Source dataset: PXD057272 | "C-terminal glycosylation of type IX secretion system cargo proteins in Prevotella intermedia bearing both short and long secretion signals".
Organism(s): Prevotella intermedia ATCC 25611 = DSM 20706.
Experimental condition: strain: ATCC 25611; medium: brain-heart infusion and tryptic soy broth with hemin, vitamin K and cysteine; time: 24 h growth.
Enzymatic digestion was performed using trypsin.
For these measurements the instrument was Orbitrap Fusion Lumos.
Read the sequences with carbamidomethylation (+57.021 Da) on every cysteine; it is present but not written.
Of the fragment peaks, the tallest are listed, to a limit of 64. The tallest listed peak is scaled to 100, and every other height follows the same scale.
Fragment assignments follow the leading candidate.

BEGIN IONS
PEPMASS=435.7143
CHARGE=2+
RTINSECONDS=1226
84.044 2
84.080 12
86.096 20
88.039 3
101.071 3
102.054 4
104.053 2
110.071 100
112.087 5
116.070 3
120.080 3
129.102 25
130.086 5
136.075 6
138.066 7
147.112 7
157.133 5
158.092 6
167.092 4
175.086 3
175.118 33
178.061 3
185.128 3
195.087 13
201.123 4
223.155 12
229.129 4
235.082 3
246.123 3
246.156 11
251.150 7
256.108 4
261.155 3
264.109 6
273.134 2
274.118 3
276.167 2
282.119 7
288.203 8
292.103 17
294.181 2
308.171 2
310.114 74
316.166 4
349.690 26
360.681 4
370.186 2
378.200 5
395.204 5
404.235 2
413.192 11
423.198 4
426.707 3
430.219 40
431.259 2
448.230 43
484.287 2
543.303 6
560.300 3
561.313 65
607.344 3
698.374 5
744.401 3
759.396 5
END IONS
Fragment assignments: imm. L/I 86.096, a1 88.039, imm. H 110.071, imm. R-NH3 112.087, y1-NH3 158.092, int(GH-CO) 167.092, y1 175.118, int(GH) 195.087, int(HI-CO) 223.155, y2-NH3 229.129, int(W[Oxidation]A-CO) 246.123, y2 246.156, int(HI) 251.150, int(W[Oxidation]A) 274.118, a3 282.119, b3-H2O 292.103, int(GHI) 308.171, b3 310.114, int(IW[Oxidation]) 316.166, y5++ 349.690, y6++ 378.200, a4 395.204, b4 423.198, p-H2O++ 426.707, y3-H2O 430.219, y3 448.230, y4-H2O 543.303, y4 561.313, y5 698.374
Best match: DGHIW[Oxidation]AR [90%]
PTMs: oxidation on W5
Calculated monoisotopic mass: 869.4144 Da
Precursor mass error: -0.4 ppm
Matched intensity: 76%
Bond coverage: 6 of 6
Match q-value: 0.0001
Stretches of unproven order: none